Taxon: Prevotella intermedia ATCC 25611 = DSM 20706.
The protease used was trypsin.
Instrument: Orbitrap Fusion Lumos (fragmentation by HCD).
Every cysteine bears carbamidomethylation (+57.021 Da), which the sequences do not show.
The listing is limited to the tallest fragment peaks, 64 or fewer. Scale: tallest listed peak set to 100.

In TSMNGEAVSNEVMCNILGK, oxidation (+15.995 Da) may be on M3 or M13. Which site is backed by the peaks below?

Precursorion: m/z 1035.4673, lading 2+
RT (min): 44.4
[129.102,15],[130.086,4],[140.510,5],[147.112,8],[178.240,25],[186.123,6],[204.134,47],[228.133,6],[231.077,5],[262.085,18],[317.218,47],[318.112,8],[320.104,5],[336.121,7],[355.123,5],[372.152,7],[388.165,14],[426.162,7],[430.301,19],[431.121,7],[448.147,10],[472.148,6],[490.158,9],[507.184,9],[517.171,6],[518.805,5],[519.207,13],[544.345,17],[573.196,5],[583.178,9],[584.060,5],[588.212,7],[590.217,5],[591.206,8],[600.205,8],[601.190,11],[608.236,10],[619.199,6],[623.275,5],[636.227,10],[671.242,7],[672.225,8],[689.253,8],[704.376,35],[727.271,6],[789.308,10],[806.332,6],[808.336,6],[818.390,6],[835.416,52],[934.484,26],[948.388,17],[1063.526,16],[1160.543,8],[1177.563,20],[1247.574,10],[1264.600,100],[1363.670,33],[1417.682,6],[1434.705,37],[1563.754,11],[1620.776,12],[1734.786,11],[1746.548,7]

y7 at 835.416, y11 at 1264.600 and y13 at 1434.705 can be matched with the modification on M3, but not with it on M13. The modification is located at M3, i.e. TSM(ox)NGEAVSNEVMCNILGK.

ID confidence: 0.99
Explained peaks: y11 = 1264.600; y7 = 835.416; y3 = 317.218; y2 = 204.134; y13 = 1434.705; y6 = 704.376; y12 = 1363.670; y8 = 934.484; y10 = 1177.563; y4 = 430.301; internal-M(ox)N = 262.085; y5 = 544.345; y9 = 1063.526; y1-H2O = 129.102; internal-CNI = 388.165; internal-MCNI = 519.207; y15 = 1620.776; y14 = 1563.754; internal-M(ox)NGE = 448.147; a6 = 608.236; b8-NH3 = 789.308; y11-NH3 = 1247.574; b6 = 636.227; b5-NH3 = 490.158; b5 = 507.184; y1 = 147.112; b3-H2O = 318.112; y10-NH3 = 1160.543; b7-H2O = 689.253; b3 = 336.121; internal-NGEA = 372.152; y7-NH3 = 818.390; b8 = 806.332; b6-NH3 = 619.199; internal-NI = 228.133; y2-H2O = 186.123; y13-NH3 = 1417.682; y1-NH3 = 130.086